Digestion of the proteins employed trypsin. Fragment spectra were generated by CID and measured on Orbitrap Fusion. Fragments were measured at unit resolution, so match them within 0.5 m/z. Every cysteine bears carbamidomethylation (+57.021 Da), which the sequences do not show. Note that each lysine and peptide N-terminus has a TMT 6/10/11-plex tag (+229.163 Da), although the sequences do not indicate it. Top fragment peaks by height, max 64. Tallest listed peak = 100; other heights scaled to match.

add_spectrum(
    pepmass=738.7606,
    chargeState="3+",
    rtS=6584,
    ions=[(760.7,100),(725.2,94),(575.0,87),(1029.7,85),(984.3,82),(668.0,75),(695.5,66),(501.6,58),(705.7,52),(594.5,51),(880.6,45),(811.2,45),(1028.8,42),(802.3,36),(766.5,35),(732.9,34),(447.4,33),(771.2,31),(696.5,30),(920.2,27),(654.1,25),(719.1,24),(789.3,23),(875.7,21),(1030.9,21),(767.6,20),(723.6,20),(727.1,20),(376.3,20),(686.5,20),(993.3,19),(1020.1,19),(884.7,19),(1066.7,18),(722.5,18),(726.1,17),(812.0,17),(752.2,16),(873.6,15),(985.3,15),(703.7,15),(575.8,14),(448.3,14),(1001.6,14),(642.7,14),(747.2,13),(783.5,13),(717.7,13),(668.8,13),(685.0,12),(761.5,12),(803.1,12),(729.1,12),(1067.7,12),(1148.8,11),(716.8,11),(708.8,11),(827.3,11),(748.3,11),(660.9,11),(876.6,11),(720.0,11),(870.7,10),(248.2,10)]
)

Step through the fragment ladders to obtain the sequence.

A neutral mass of 2213.260 Da follows from the precursor at m/z 738.7606 with charge 3+.

y ions read from the C-terminal end; the starting point is water plus a proton (19.018):
y1 376.3: +357.3 = K(+229.16)
y2 447.4: +71.1 = A
y3 594.5: +147.1 = F
y4 695.5: +101.0 = T
y5 766.5: +71.0 = A
y6 880.6: +114.1 = N
y7 1066.7: +186.1 = W
From the last y ion to the whole peptide (MH+): 1147.6 = unidentified residues

b ladder, starting at 1.007 for a proton, read from the N-terminus:
b ion 873.6: +872.6 = unidentified residues
b ion 1001.6: +128.0 = Q
b ion 1148.8: +147.2 = F

Together the steps give <gap 872.6>QFWNATFAK, with each open stretch written as its mass.

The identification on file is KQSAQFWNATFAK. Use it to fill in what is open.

[TMT6plex]-K[TMT6plex]QSA weighs 872.549, for the gap of 872.6.
Calculated mass 2213.257 Da; observed 2213.260 Da.

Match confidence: 99%
Matched peaks:
ion	m/z
y1	376.3
y2	447.4
y3	594.5
y4	695.5
y5	766.5
y6	880.6
y7	1066.7
b4	873.6
b5	1001.6
b5(2+)	501.6
b6	1148.8
b6(2+)	575.0
b7(2+)	668.0
b8(2+)	725.2
b9(2+)	760.7
b10(2+)	811.2
b11(2+)	884.7
b12(2+)	920.2
b11-18(2+)	875.7
parent-18(3+)	732.9
y4 isotope	696.5
y5 isotope	767.6
y7 isotope	1067.7